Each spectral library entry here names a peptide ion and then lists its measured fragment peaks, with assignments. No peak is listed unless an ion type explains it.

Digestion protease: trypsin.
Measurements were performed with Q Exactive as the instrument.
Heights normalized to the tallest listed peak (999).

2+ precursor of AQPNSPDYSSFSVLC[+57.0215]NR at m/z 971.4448
120.081 : 221 [immonium F]
136.076 : 111 [immonium Y]
158.092 : 93 [y1-NH3]
175.119 : 151 [y1]
183.077 : 122 [b2-NH3]
184.109 : 126 [int(PN-CO)]
185.094 : 82 [int(SP)]
200.103 : 285 [b2]
202.083 : 108 [int(NS)]
212.104 : 999 [int(PN)]
213.087 : 82 [int(PD)]
281.122 : 107 [int(PNS-H2O)]
299.136 : 654 [int(PNS)]
432.163 : 96 [y3-NH3]
449.192 : 132 [y3]
562.282 : 309 [y4]
748.378 : 448 [y6]
982.478 : 209 [y8]
1069.510 : 635 [y9]
1232.569 : 678 [y10]
1444.664 : 726 [y12]
1531.673 : 303 [y13]
Match probability: 0.99

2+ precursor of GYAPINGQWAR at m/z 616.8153
101.070 : 71 [immonium Q]
112.087 : 25 [immonium R-NH3]
136.076 : 527 [immonium Y]
141.102 : 70 [int(AP-CO)]
158.093 : 33 [y1-NH3]
169.097 : 95 [int(AP)]
175.119 : 282 [y1]
183.150 : 642 [int(PI-CO)]
193.098 : 999 [a2]
211.145 : 144 [int(PI)]
221.092 : 557 [b2]
246.156 : 73 [y2]
292.129 : 29 [b3]
300.130 : 42 [int(NGQ)]
325.187 : 44 [int(PIN)]
396.226 : 17 [int(APIN)]
415.208 : 33 [y3-NH3]
432.235 : 49 [y3]
471.251 : 74 [y8++]
714.336 : 41 [y6-NH3]
731.361 : 860 [y6]
844.439 : 471 [y7]
924.463 : 37 [y8-NH3]
941.496 : 826 [y8]
1012.536 : 64 [y9]
Match probability: 0.99